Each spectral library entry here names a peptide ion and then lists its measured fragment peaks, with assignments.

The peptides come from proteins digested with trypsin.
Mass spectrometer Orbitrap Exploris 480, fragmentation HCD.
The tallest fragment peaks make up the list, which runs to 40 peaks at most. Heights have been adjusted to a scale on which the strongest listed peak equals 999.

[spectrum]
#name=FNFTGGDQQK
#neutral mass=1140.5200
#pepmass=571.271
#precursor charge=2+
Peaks
| 101.072 | 65 | immonium Q
| 115.087 | 136 |
| 120.081 | 999 | immonium F
| 129.103 | 207 | y1-18
| 143.082 | 224 |
| 145.098 | 79 |
| 157.135 | 81 |
| 173.093 | 175 |
| 175.119 | 85 |
| 185.130 | 88 |
| 200.104 | 77 |
| 214.120 | 177 |
| 217.099 | 206 |
| 234.125 | 178 | a2
| 245.094 | 178 | b2-17
| 262.120 | 657 | b2
| 271.143 | 71 |
| 274.189 | 109 |
| 286.179 | 158 |
| 342.178 | 65 |
| 386.208 | 87 | y3-17
| 403.232 | 70 | y3
| 409.190 | 73 | b3
| 429.248 | 277 |
| 486.301 | 145 |
| 502.302 | 87 |
| 521.822 | 65 |
| 575.281 | 93 | y5
| 590.328 | 91 |
| 617.329 | 262 |
| 632.303 | 668 | y6
| 733.352 | 656 | y7
| 745.424 | 381 |
| 760.434 | 81 |
| 857.490 | 475 |
| 858.505 | 578 |
| 880.421 | 579 | y8
| 971.601 | 113 |
| 994.464 | 96 | y9
| 1043.547 | 68 |
Estimated confidence: 99%

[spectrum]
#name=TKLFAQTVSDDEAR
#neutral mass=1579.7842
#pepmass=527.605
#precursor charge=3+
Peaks
| 104.054 | 113 |
| 120.081 | 116 | immonium F
| 127.087 | 559 |
| 129.103 | 298 |
| 147.113 | 66 |
| 173.129 | 75 |
| 175.091 | 749 |
| 175.120 | 74 | y1
| 185.166 | 74 |
| 203.086 | 339 |
| 213.089 | 64 |
| 218.151 | 96 |
| 230.151 | 87 | b2
| 246.158 | 100 | y2
| 261.092 | 84 |
| 272.173 | 113 | b5-18^2
| 375.200 | 94 | y3
| 381.216 | 144 |
| 386.722 | 93 | b7-18^2
| 452.256 | 207 |
| 454.231 | 72 |
| 490.231 | 176 | y4
| 490.307 | 53 | b4
| 561.343 | 57 | b5
| 605.258 | 144 | y5
| 622.358 | 301 |
| 689.401 | 63 | b6
| 692.289 | 999 | y6
| 704.372 | 56 |
| 705.387 | 70 |
| 723.406 | 458 |
| 772.435 | 96 | b7-18
| 790.448 | 142 | b7
| 791.363 | 112 | y7
| 816.425 | 52 |
| 834.437 | 227 |
| 841.461 | 106 |
| 852.450 | 697 |
| 892.405 | 85 | y8
| 983.490 | 72 |
Estimated confidence: 99%

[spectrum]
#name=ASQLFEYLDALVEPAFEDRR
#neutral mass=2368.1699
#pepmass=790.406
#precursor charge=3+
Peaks
| 101.072 | 539 | immonium Q
| 109.558 | 57 |
| 120.082 | 173 | immonium F
| 129.067 | 67 |
| 129.104 | 80 |
| 130.088 | 57 |
| 141.067 | 81 | b2-18
| 159.077 | 77 | b2
| 175.121 | 124 | y1
| 214.156 | 103 |
| 216.098 | 140 | internal SQ
| 269.127 | 196 | b3-18
| 287.137 | 250 | b3
| 300.159 | 82 | internal LDA
| 331.222 | 238 | y2
| 400.225 | 180 | b4
| 443.404 | 60 |
| 445.730 | 173 | y7^2
| 616.337 | 70 | y10^2
| 651.846 | 454 | y11^2
| 709.362 | 145 | y12^2
| 709.863 | 264 |
| 765.908 | 217 | y13^2
| 766.405 | 261 | y13^2 isotope
| 781.421 | 169 |
| 847.436 | 476 | y14^2
| 847.942 | 548 | y14^2 isotope
| 890.473 | 132 |
| 891.464 | 111 |
| 902.948 | 125 | y15-18^2
| 911.961 | 717 | y15^2
| 985.497 | 999 | y16^2
| 1042.031 | 493 | y17^2
| 1098.056 | 99 | b19^2
| 1107.066 | 92 |
| 2401.368 | 73 |
Estimated confidence: 99%